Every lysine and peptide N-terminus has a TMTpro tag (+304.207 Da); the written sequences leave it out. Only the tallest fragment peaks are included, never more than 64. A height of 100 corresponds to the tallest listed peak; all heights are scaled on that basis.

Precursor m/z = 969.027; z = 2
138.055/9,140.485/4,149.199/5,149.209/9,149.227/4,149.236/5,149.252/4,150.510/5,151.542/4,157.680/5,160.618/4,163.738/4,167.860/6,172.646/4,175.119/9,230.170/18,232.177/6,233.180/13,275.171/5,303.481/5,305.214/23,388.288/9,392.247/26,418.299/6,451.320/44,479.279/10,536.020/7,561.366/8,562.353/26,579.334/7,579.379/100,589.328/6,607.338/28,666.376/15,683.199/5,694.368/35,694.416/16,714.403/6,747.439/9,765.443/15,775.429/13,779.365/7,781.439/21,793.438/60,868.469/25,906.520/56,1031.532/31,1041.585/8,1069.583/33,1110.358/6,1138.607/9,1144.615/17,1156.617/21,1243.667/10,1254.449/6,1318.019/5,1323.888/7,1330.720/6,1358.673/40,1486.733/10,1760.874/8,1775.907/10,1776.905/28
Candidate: SSQSVLYSSN(+0.98)QK
Match confidence: confident, 99%
Alternatives: n/a
Modifications: deamidation on N10
Chemical formula: C71[13C]14H139N17[15N]4O29
Intensity explained: 71%
Bonds covered: 10 of 11
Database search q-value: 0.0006
Order not fixed by the main ion series: S9-N10
Peak labels: 451.32 = y1 +K, 579.38 = y2 +Q, 781.44 = y4 +SN(+0.98), 868.47 = y5 +S, 1031.53 = y6 +Y, 1144.62 = y7 +L, 1330.72 = y9 +SV, 392.25 = b1 +S, 479.28 = b2 +S, 607.34 = b3 +Q, 694.37 = b4 +S, 793.44 = b5 +V, 906.52 = b6 +L, 1069.58 = b7 +Y, 1156.62 = b8 +S, 1358.67 = b10 +SN(+0.98), 1486.73 = b11 +Q, 561.37 = y2-H2O, 562.35 = y2-NH3, 589.33 = b3-H2O, 775.43 = b5-H2O, 1138.61 = b8-H2O, 666.38 = a4, 765.44 = a5, 1041.59 = a7, 305.21 = intact tag

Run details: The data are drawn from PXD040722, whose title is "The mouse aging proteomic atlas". Derived from Mus musculus. Conditions of this sample: strain: C57BL/6J; genotype: wild type; mixed in run: ages 6, 15, 24 and 30 months. Protease: trypsin. Instrument of acquisition: Orbitrap Fusion Lumos.